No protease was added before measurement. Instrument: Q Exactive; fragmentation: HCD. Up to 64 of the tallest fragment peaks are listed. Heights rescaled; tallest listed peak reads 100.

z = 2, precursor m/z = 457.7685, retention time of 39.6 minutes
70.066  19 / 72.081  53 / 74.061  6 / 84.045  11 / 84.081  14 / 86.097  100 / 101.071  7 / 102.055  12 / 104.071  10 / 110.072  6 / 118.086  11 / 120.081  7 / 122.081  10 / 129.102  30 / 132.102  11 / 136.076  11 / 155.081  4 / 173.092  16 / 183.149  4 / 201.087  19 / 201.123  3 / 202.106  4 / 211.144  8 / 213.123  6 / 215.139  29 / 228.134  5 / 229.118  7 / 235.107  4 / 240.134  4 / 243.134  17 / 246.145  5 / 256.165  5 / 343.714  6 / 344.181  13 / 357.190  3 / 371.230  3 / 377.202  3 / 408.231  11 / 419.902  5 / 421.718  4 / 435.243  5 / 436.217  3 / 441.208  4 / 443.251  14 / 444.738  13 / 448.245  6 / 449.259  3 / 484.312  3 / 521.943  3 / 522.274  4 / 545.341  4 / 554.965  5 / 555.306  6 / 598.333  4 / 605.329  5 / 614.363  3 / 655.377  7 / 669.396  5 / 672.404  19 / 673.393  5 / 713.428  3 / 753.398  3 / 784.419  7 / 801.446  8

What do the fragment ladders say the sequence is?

The uncharged mass of the precursor at m/z 457.7685 (2+) is 913.522 Da.

y series from the C-terminal end, starting value H2O + H+ (19.018):
y1 118.086: +99.068 = V
y2 246.145: +128.059 = Q
y ion 672.404: +426.259 = a stretch that the mass alone does not identify
y ion 801.446: +129.042 = E
Remainder from the last y ion to MH+: 113.08 = L/I

The b ladder begins at 1.007 (a proton) and is read from the N-terminus:
b2 243.134: +242.127 = perhaps E + L/I, or K + N (order unknown)
b3 371.230: +128.096 = K
b4 484.312: +113.082 = L/I
b6 669.396: +185.084 = perhaps A + N, or G + Q (order unknown)
MH+ - H2O - last b ion: 227.12 = perhaps A + R, or L/I + N, or Q + V (order unknown)

These steps get as far as LEKL[gap 185.084]QV, leaving the gaps open. L is written for L/I.

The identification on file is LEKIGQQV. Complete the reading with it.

GQ weighs 185.080, for the gap of 185.084.
The whole peptide comes to 913.523 Da, against 913.522 measured.

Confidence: confident
Ions assigned: {"imm(V)": 72.08, "imm(E-H2O)": 84.05, "imm(K-NH3)": 84.08, "imm(L/I)": 86.10, "imm(Q)": 101.07, "imm(E)": 102.06, "y1": 118.09, "a2": 215.14, "y2-H2O": 228.13, "y2-NH3": 229.12, "b2": 243.13, "y2": 246.15, "b3": 371.23, "parent-NH3(2+)": 449.26, "b4": 484.31, "y6-NH3": 655.38, "b6": 669.40, "y6": 672.40, "y7-NH3": 784.42, "y7": 801.45}